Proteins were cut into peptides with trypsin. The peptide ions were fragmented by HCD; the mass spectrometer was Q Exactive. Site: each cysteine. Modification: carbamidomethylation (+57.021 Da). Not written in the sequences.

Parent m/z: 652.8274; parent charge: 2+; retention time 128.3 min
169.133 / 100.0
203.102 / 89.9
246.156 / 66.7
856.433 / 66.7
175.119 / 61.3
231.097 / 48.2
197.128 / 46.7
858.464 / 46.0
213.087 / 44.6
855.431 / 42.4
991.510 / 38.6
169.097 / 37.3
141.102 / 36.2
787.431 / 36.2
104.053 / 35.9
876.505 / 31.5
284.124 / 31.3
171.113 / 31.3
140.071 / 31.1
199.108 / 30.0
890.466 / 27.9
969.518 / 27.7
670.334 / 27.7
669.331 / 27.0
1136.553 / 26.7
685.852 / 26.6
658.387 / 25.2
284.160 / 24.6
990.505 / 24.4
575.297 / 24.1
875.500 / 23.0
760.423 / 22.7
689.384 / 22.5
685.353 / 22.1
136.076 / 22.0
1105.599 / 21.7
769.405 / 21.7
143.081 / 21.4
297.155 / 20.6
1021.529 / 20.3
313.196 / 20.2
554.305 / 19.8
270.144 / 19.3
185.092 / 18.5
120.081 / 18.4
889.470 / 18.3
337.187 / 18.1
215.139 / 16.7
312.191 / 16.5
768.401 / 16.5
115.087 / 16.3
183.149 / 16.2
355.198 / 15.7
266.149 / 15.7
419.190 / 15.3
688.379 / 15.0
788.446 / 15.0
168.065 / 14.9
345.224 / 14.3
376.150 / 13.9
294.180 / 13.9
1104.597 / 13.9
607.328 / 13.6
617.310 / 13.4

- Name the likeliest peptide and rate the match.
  {"APDYAEAIEGIR": "confident"}

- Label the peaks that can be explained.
  y1	175.119
y3	345.224
y6	658.387
y7	787.431
y8	858.464
y9	1021.529
y10	1136.553
y11²⁺	617.310
b2	169.097
b3	284.124
a2	141.102
int PDY	376.150
imm. Y	136.076

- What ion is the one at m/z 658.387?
  m/z 658.387 is y6: the last 6 residues (AIEGIR), charge 1+.

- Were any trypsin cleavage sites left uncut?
  Count: 0.